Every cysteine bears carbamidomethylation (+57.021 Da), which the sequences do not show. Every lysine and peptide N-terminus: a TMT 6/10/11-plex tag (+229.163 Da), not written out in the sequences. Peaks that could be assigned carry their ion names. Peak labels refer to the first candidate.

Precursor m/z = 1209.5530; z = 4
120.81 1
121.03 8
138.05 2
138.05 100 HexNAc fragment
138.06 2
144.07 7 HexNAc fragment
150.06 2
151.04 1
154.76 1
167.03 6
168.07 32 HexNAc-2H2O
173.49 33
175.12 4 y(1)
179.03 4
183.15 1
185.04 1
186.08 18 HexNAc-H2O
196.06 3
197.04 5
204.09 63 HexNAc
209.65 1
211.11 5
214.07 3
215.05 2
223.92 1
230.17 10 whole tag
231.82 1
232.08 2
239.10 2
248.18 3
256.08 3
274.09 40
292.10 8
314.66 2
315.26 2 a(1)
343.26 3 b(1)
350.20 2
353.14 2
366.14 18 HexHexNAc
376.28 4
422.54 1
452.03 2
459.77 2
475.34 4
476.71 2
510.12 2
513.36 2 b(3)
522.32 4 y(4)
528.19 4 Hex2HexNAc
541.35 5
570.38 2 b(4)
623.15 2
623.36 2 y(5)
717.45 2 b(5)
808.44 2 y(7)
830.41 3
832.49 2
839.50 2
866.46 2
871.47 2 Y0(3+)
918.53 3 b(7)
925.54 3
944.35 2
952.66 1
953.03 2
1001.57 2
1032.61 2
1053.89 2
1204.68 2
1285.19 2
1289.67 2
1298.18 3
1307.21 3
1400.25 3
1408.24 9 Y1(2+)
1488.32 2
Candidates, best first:
1. LGLGFNSISTVDNGSLANTPHLR plus an N-glycan near 2223 Da; its composition is open | fairly high, 90%

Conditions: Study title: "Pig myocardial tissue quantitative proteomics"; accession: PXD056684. The sample was obtained from Sus scrofa domesticus. Recorded for this sample: strain: Large White; material: myocardial tissue. Digestion of the proteins employed trypsin. Note that the data were acquired on Orbitrap Fusion with HCD fragmentation.